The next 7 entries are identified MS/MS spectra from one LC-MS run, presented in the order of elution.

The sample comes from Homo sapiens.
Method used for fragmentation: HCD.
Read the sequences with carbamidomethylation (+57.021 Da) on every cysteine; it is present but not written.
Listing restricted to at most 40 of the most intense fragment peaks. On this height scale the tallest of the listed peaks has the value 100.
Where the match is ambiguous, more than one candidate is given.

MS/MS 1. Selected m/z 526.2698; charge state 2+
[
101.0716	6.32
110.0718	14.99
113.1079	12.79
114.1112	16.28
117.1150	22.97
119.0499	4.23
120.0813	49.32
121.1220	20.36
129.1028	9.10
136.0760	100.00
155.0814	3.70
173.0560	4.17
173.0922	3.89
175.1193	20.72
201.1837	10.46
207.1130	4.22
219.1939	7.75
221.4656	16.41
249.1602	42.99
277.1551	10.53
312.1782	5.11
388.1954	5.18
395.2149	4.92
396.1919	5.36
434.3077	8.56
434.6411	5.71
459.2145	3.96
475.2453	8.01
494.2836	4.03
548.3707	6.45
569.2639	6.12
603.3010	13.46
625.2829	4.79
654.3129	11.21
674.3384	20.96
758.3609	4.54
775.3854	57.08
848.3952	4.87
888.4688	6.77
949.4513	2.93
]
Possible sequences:
1. YLTAQYHR (prob. 99%)
Fragment ions:
136.08 immonium Y
775.39 y6
249.16 a2
674.34 y5
175.12 y1
110.07 immonium H
603.30 y4
277.16 b2
475.25 y3
888.47 y7
101.07 immonium Q
388.20 y6 2+
312.18 y2
758.36 y6-NH3
173.09 internal TA
155.08 internal TA-H2O

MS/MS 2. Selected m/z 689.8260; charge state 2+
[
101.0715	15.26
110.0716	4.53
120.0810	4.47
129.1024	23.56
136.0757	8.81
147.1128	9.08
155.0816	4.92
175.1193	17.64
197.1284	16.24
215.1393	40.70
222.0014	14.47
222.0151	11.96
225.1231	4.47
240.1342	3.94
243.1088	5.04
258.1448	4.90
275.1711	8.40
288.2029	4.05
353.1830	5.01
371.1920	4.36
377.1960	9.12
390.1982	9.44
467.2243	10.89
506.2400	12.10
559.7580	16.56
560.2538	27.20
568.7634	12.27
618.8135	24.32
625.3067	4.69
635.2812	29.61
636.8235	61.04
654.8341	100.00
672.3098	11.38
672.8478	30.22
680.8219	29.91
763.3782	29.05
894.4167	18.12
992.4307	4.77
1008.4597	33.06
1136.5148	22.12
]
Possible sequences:
1. EIQNMKEEMAR (prob. 99%)
Fragment ions:
215.14 a2
1008.46 y8
680.82 prec-H2O 2+
635.28 y5
763.38 y6
560.25 y9-NH3 2+
1136.51 y9
894.42 y7
175.12 y1
559.76 y9-H2O 2+
101.07 immonium Q
568.76 y9 2+
506.24 y4
467.22 b4-H2O
377.20 y3
243.11 internal QN
353.18 b3-H2O
258.14 internal KE
625.31 y10 2+
225.12 b2-H2O
371.19 b3
240.13 internal KE-H2O

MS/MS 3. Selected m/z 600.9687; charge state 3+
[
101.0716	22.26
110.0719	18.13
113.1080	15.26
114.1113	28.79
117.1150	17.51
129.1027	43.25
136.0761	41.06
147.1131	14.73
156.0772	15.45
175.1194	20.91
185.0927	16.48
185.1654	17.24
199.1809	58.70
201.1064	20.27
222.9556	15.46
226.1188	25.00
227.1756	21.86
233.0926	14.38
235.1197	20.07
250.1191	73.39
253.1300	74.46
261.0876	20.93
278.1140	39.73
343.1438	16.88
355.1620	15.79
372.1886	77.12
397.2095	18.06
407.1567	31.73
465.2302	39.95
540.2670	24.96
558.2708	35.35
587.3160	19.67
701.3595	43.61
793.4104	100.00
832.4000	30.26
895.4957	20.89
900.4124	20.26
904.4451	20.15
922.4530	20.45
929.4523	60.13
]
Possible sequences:
1. LLQTTNNSPMNSKPQQ (prob. 90%)
Fragment ions:
372.19 y3
929.45 y8
199.18 a2
701.36 y6
465.23 y8 2+
558.27 internal PMNSK
832.40 y7
101.07 immonium Q
227.18 b2
587.32 y5
343.14 internal PMN
355.16 y3-NH3

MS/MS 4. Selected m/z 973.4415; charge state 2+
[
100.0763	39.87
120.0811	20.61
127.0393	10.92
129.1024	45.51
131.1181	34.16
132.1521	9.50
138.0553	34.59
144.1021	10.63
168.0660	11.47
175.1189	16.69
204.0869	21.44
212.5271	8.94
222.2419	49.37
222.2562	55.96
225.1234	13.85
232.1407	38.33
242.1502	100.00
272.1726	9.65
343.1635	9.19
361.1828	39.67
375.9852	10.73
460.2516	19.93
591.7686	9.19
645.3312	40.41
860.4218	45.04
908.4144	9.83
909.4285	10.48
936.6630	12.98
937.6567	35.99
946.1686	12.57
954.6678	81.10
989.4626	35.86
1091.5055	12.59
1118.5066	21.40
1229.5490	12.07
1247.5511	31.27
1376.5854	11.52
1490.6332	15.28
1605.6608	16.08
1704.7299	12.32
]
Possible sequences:
1. LQVDNEEEESQGQVEGR (prob. 99%)
Fragment ions:
242.15 b2
860.42 y8
645.33 y6
361.18 y3
232.14 y2
989.46 y9
1247.55 y11
1118.51 y10
460.25 y4
175.12 y1
1605.66 y14
1490.63 y13
225.12 b2-NH3
1704.73 y15
1229.55 y11-H2O
1376.59 y12
343.16 internal QVD

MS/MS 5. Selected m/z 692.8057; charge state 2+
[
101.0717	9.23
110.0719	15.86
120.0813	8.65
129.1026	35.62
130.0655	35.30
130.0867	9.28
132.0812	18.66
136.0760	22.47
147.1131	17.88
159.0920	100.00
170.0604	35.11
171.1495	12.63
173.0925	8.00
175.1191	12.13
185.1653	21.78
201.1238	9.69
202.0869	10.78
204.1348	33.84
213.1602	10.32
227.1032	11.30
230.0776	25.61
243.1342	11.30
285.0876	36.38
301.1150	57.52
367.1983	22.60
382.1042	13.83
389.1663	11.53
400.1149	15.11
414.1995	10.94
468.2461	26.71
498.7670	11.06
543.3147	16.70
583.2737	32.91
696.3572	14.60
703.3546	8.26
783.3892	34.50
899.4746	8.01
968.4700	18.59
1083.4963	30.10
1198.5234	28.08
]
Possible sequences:
1. WDDGQSIDTYGK (prob. 99%)
Fragment ions:
159.09 immonium W
301.12 internal DGQ
129.10 y1-H2O
783.39 y7
204.13 y2
583.27 y5
1083.50 y10
1198.52 y11
468.25 y4
367.20 y3
136.08 immonium Y
968.47 y9
147.11 y1
696.36 y6
201.12 internal SI
130.09 y1-NH3
101.07 immonium Q

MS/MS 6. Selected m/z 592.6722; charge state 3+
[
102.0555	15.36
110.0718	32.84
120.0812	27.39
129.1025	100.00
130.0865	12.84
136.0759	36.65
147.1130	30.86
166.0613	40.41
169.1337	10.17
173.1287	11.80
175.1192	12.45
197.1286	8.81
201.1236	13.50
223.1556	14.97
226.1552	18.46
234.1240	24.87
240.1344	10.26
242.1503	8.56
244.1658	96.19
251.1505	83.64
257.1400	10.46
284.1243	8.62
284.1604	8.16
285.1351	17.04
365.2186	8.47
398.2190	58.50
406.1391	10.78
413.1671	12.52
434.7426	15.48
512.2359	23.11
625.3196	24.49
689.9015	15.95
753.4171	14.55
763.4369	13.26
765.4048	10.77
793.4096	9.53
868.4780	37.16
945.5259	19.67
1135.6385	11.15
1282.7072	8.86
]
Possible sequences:
1. IHFPVSVKPGEEVIPK (prob. 90%)
Fragment ions:
129.10 y1-H2O
244.17 y2
251.15 b2
398.22 b3
868.48 y8
110.07 immonium H
147.11 y1
120.08 immonium F
625.32 internal PGEEVI
512.24 internal PGEEV
226.16 y2-H2O
285.14 internal HF
689.90 y13 2+
434.74 y8 2+
102.06 immonium E
223.16 a2
753.42 y7-H2O
763.44 y14 2+
130.09 y1-NH3
413.17 internal PGEE
257.14 internal HF-CO
169.13 internal PV-CO
197.13 internal PV
284.12 internal PGE
284.16 internal PVS

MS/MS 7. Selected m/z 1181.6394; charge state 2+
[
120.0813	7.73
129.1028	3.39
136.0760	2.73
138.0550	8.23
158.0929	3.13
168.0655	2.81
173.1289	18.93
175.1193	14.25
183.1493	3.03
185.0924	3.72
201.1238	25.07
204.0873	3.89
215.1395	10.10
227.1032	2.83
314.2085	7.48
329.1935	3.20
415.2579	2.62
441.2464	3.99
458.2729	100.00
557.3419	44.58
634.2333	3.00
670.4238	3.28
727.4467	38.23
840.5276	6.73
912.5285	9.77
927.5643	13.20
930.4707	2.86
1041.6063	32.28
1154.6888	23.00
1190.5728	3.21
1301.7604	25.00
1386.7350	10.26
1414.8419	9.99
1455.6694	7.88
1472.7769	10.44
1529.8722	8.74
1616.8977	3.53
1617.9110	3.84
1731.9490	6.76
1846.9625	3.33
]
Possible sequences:
1. TVLTTDNSDLFINSIGIVPSVR at M+1 (prob. 85%)
2. TVLTTDN[Deamidated]SDLFINSIGIVPSVR (prob. 5%)
Either deamidation, or the instrument picked a heavier isotope.
Fragment ions (best match):
458.27 y4
557.34 y5
727.45 y7
1041.61 y10
201.12 b2
1301.76 y12
1154.69 y11
173.13 a2
175.12 y1
927.56 y9
215.14 internal LT
1414.84 y13
1529.87 y14
120.08 immonium F
314.21 b3
840.53 y8
441.25 y4-NH3
1617.91 y15 M+1
185.09 internal PS
1616.90 y15
670.42 y6
158.09 y1-NH3
415.26 b4